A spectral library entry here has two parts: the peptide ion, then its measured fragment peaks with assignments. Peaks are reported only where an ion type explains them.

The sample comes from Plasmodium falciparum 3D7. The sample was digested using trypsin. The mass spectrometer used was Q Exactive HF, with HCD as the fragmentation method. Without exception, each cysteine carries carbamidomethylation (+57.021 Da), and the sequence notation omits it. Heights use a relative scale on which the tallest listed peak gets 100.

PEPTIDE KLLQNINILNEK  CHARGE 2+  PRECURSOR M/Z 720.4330
101.071 7 immonium Q
101.107 8 a1
102.055 8 immonium E
129.102 100 y1-H2O
130.086 15 y1-NH3
147.112 28 y1
224.175 7 b2-H2O
242.184 10 b2
258.145 21 y2-H2O
276.155 18 y2
327.274 6 a3
337.258 8 b3-H2O
341.217 7 INI internal
342.175 8 NIN internal
355.269 8 b3
356.191 7 LQN internal
373.169 13 y3-NH3
390.197 36 y3
455.256 7 NINI internal
503.280 26 y4
616.364 9 y5
730.407 21 y6
807.463 6 b7-NH3
824.500 18 b7
937.579 18 b8
957.535 20 y8
1068.571 11 y9-NH3
1085.585 11 y9
1198.673 23 y10
1311.748 9 y11
Probability: 99%

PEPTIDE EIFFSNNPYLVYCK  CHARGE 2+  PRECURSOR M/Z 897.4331
129.102 13 y1-H2O
130.086 11 y1-NH3
136.075 25 immonium Y
147.113 17 y1
215.139 100 a2
225.122 11 b2-H2O
233.128 9 PY-CO internal
243.133 60 b2
261.121 16 PY internal
261.158 9 IF internal
267.149 27 FF-CO internal
295.141 8 FF internal
307.143 49 y2
324.100 17 YC internal
372.190 18 b3-H2O
374.206 21 PYL internal
390.199 12 b3
470.205 69 y3
473.276 13 PYLV internal
569.276 36 y4
682.364 17 y5
942.480 42 y7
1056.504 12 y8
1170.557 9 y9
1257.605 23 y10
1404.667 8 y11
Probability: 99%

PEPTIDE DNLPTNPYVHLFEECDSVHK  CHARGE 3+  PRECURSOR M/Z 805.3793
200.139 10 NL-CO internal
202.082 15 a2
212.067 18 b2-H2O
212.102 6 NP internal
213.051 15 b2-NH3
228.133 6 NL internal
230.077 100 b2
233.127 8 PY-CO internal
261.123 14 PY internal
263.138 7 YV internal
266.161 9 y2-H2O
284.172 17 y2
295.140 10 PTN-H2O internal
313.150 8 PTN internal
343.159 9 b3
470.269 7 y4
874.374 8 y7
880.404 15 y14²⁺
937.431 6 y15²⁺
987.946 7 y16²⁺
1003.402 8 y8
1036.485 15 y17²⁺
1150.485 19 y9
1263.589 14 y10
1382.616 6 y11-H2O
1400.633 18 y11
1499.674 6 y12
1759.798 6 y14
Probability: 90%